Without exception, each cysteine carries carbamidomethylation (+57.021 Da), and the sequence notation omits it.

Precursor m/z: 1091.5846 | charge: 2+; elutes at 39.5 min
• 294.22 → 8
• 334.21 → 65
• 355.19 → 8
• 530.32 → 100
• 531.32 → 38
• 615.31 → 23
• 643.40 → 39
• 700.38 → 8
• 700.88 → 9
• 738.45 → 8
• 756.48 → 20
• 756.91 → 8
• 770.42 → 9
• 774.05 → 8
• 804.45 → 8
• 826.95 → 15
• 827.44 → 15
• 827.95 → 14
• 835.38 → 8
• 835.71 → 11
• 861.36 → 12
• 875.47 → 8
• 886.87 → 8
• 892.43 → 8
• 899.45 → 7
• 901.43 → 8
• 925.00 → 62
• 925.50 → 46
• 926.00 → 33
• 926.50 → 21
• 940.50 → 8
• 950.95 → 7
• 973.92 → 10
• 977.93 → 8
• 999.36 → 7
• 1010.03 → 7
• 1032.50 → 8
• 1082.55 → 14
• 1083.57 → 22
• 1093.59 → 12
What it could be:
1) YRHIADLAGNSEVILPVPAF, probable, 90%
Modified residues: none
Formula: C101H156N26O28
Mass error: -1.6 ppm
Intensity explained: 55%
Bonds covered: 6 of 19
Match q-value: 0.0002
From protein: Alpha-enolase (ENO1, P06733)
Protein positions: 131-150
Organism: Homo sapiens
Observed mass: 2181.155 Da
Stretches of unproven order: R2-A8, G9-I14, P18-F20
Annotation: y3 at 334.21 | y5 at 530.32 | y6 at 643.40 | y19++ at 1010.03 | b8 at 940.50 | b14++ at 770.42 | b15++ at 826.95 | b16++ at 875.47 | b17++ at 925.00 | b10-H2O at 1093.59 | y7-H2O or b6-H2O at 738.45 | y7 or b6 at 756.48 | prec-H2O++ at 1082.55 | y5 iso1 at 531.32

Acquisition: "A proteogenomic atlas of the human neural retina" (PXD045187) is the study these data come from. The sample was obtained from Homo sapiens. Recorded for this sample: material: neural retina; clinical group: healthy (no visual impairment). Protein cleavage by chymotrypsin. Spectra from timsTOF Pro 2. Fragment m/z values are accurate only to about 0.5.